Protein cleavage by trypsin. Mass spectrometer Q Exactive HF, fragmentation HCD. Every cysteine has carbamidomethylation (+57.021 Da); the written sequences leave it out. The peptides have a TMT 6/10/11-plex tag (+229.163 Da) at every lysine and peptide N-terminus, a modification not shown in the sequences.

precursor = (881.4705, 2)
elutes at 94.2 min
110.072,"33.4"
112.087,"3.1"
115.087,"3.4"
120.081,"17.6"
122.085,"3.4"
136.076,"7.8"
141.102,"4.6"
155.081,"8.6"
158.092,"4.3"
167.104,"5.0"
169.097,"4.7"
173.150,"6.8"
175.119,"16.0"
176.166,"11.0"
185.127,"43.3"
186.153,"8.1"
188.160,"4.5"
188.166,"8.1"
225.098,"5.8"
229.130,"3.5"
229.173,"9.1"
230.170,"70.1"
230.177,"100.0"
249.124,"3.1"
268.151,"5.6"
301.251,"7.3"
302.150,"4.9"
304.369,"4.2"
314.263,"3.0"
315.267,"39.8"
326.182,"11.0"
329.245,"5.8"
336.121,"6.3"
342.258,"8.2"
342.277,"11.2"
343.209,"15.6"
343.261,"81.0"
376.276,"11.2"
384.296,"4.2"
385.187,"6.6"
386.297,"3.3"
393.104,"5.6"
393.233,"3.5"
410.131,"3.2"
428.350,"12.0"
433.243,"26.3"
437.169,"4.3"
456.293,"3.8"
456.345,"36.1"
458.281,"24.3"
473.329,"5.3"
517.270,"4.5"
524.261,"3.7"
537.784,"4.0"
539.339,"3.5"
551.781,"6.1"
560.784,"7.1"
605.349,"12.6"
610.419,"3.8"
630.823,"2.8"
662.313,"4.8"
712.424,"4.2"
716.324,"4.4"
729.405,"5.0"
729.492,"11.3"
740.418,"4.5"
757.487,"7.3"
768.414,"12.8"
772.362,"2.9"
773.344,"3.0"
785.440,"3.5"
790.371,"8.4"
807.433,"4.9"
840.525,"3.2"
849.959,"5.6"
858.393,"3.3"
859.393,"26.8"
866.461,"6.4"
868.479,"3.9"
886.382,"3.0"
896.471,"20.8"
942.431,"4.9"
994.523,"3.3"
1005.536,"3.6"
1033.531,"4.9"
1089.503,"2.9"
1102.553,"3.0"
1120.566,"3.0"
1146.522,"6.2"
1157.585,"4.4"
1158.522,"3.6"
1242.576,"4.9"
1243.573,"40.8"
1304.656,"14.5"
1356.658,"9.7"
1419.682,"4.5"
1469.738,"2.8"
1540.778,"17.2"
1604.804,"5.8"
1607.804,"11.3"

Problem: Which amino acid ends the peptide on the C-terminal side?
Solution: R, that is, arginine.

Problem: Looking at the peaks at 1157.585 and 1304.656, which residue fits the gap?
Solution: Spacing 147.071 -> phenylalanine (F), residue mass 147.068.

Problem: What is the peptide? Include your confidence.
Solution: LDFYQHSWLPAR
Chance of being right: 99%
Could also be: n/a

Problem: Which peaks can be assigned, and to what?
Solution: intact tag (230.170); imm H (110.072); b(2) (458.281); b(5) (896.471); imm F (120.081); y(1) (175.119); y(3) (343.209); y(10) (1304.656); b(4) (768.414); b(3) (605.349); y(3)-NH3 (326.182); imm Y (136.076); b(7)++ (560.784); y(7) (866.461); b(7)-H2O++ (551.781); y(6) (729.405); b(6) (1033.531); y(11) (1419.682); b(6)++ (517.270); a(4) (740.418); y(9) (1157.585); y(1)-NH3 (158.092); a(5) (868.479); y(4) (456.293); int(HSWL) (524.261); a(6) (1005.536); y(2)-NH3 (229.130); y(8) (994.523); imm R-NH3 (112.087); b(7) (1120.566); b(7)-H2O (1102.553)

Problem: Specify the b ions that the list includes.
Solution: b2, b3, b4, b5, b6 and b7.